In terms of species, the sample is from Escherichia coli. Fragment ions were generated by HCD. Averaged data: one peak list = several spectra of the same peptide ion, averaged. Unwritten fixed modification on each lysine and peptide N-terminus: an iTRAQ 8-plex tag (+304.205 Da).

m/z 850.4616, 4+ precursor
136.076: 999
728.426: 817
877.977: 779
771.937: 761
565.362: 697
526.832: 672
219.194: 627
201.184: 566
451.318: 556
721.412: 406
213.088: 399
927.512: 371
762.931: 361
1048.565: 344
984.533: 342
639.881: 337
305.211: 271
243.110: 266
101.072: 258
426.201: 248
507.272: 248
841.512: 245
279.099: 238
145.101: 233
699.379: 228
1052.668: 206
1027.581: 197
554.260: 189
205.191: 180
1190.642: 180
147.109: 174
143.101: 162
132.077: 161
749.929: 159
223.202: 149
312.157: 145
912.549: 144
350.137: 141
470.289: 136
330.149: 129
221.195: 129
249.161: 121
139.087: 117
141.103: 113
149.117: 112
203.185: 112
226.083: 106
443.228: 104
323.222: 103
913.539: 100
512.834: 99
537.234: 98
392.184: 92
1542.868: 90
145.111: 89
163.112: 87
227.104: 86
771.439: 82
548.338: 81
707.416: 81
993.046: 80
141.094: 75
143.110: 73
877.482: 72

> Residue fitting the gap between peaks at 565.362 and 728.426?
Gap: 163.064 | Match: tyrosine (Y) | Residue mass: 163.063

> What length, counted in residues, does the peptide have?
It contains 21 residues.

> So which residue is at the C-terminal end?
K, lysine.

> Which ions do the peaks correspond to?
101.072 -> Q immonium; 136.076 -> Y immonium; 213.088 -> internal PD; 227.104 -> internal PE; 243.110 -> internal NQ; 279.099 -> internal YD; 305.211 -> cleaved tag; 312.157 -> internal PDV; 350.137 -> internal YDA; 392.184 -> internal LYD; 426.201 -> internal PDVN; 451.318 -> y1; 470.289 -> b3^2+; 507.272 -> b2; 526.832 -> b4^2+; 548.338 -> y2-NH3; 554.260 -> internal PDVNQ; 565.362 -> y2; 639.881 -> b6^2+; 721.412 -> b7^2+; 728.426 -> y3; 762.931 -> b8-H2O^2+; 771.937 -> b8^2+; 841.512 -> y4; 877.977 -> b10^2+; 912.549 -> y5; 913.539 -> y5 isotope; 927.512 -> b11^2+; 984.533 -> b12^2+; 1027.581 -> y6; 1048.565 -> b13^2+; 1052.668 -> b4; 1190.642 -> y7; 1542.868 -> b8

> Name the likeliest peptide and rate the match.
SDKLPEYTPDVNQLYDALYNK (prob. 99%)

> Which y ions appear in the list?
y1, y2, y3, y4, y5, y6 and y7.

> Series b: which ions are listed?
b2, b3, b4, b6, b7, b8, b10, b11, b12 and b13.